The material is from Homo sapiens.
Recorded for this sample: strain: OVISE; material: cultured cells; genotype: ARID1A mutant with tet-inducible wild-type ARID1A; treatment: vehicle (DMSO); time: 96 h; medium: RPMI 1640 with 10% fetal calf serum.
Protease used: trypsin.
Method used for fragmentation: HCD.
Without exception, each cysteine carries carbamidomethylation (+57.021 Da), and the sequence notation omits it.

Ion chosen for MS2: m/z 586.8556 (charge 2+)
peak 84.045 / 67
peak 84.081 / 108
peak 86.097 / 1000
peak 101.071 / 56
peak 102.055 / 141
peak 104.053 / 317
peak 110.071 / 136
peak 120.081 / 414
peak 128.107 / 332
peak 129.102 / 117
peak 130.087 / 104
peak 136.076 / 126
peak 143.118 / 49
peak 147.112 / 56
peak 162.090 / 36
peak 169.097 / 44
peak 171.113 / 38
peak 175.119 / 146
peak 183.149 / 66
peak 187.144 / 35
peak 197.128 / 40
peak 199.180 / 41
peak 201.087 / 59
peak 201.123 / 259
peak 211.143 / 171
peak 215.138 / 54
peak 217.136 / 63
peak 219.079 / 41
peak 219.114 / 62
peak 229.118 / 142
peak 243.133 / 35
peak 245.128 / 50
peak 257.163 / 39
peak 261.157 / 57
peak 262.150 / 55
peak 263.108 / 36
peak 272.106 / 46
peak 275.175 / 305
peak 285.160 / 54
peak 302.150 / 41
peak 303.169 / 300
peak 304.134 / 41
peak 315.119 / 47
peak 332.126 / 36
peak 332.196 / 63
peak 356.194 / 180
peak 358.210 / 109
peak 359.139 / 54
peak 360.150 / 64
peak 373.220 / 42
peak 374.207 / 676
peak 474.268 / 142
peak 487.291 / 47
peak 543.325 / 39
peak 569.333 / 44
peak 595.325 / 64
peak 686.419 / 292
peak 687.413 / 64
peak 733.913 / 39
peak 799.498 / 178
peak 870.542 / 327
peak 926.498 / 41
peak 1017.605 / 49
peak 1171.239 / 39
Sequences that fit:
* (+42.01)-LFALVLTPTR, very high, 99%
Mods: acetylation on the N-terminus; Calculated mass: 1171.6965 Da; Explained intensity: 60%; Bond coverage: 7 of 9; Protein's organism: Homo sapiens; Observed mass: 1171.697 Da; Residues the ladder does not order: V5-L6, P8-T9
Identified fragments:
Imm-L/I: 86.10
Imm-F: 120.08
a1+: 128.11
y1+: 175.12
internal-LT-CO: 187.14
internal-LT-H2O: 197.13
internal-LT: 215.14
internal-FA: 219.11
a2+: 275.18
b2-H2O+: 285.16
b2+: 303.17
internal-FAL: 332.20
b3-H2O+: 356.19
y3+: 373.22
b3+: 374.21
y4+: 474.27
b4+: 487.29
y5-H2O+: 569.33
y6+: 686.42
y7+: 799.50
y8+: 870.54
y9+: 1017.61